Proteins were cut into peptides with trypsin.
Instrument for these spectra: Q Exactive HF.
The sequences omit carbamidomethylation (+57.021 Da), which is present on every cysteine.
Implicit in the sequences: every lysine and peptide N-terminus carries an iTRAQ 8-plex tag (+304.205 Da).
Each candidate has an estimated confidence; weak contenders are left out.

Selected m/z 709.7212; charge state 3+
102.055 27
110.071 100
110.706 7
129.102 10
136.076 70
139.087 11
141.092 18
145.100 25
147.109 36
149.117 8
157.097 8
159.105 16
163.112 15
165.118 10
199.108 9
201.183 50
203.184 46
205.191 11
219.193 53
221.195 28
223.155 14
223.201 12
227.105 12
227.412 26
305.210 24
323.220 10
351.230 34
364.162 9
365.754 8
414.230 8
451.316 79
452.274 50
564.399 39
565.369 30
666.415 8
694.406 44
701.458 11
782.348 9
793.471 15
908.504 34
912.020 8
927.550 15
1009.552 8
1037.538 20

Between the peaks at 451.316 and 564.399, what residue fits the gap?
The distance between the peaks is 113.083, which fits the residue mass of leucine or isoleucine (L/I), 113.084.

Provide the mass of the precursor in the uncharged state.
Neutral mass: 2126.142 Da; formula: (m/z − 1.00728) × 3.

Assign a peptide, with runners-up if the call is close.
FLEVDEYPEHIK (99%)

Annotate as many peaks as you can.
102.055 = imm(E), 110.071 = imm(H), 136.076 = imm(Y), 305.210 = cleaved tag, 351.230 = y3^2+, 364.162 = int. PEH, 451.316 = y1, 452.274 = b1, 564.399 = y2, 666.415 = a3, 694.406 = b3, 701.458 = y3, 793.471 = b4, 908.504 = b5, 927.550 = y5, 1037.538 = b6